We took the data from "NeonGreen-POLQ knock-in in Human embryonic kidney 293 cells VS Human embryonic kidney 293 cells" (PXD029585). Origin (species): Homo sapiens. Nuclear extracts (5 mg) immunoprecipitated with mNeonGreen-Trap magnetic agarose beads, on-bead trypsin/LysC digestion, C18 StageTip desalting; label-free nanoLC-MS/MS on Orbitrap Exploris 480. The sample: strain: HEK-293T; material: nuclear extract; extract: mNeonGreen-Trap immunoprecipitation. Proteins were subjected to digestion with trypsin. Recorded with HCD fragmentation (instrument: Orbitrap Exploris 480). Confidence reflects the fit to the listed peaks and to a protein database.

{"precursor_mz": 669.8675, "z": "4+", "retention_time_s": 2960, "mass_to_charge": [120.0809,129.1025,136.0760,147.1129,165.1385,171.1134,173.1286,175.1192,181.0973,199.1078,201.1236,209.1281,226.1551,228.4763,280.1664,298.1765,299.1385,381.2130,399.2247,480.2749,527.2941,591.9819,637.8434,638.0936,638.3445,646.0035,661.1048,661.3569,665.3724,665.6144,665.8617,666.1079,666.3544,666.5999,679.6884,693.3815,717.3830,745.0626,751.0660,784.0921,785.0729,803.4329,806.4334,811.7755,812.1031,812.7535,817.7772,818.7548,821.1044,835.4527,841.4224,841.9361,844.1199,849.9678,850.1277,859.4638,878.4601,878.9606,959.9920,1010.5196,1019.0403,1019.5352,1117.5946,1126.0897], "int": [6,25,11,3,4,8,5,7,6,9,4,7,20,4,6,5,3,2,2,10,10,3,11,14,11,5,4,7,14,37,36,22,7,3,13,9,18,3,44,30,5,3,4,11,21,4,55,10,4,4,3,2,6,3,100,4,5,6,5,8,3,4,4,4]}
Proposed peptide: KPTVTLTYGSSRPSIEIYRPPASR
Estimated confidence: 0.90
Alternatives: -
Mods: none
Theoretical neutral mass: 2675.4395 Da
Precursor error: +0.5 ppm
Intensity explained: 78%
Bonds covered: 10 of 23
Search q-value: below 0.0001
From protein: Zinc finger CCCH domain-containing protein 14 (ZC3H14, Q6PJT7)
Organism: Homo sapiens
Order taken from the database: T5-L6, Y8-R12, P13-E16, I17-R19, P20-S23
Peak identities: 175.12 y1 +R, 527.29 y5, 480.27 y8++ +IYR, 693.38 y12++, 646.00 y17+++, 1019.04 y18++ +T, 679.69 y18+++, 1126.09 y20++ +TL, 751.07 y20+++, 784.09 y21+++ +V, 817.78 y22+++ +T, 850.13 y23+++ +P, 226.16 b2 +KP, 859.46 b16++, 717.38 b19+++ +IYR, 806.43 y14-NH3++, 878.46 y16-NH3++, 959.99 y17-NH3++, 1010.52 y18-NH3++, 209.13 b2-NH3, 1117.59 b11-H2O, 637.84 b12-NH3++, 665.37 p-H2O++++, 665.61 p-NH3++++, 171.11 PT-CO internal, 173.13 TV-CO internal, 181.10 PT-H2O internal, 199.11 PT internal, 201.12 TV internal, 280.17 PTV-H2O internal, 298.18 PTV internal, 399.22 PTVT internal, 136.08 imm. Y, 638.34 b12-NH3++ M+1, 665.86 p-NH3++++ M+1, 666.11 p-NH3++++ M+2, 666.35 p-NH3++++ M+3, 878.96 y16-NH3++ M+1, 1019.54 y18++ M+1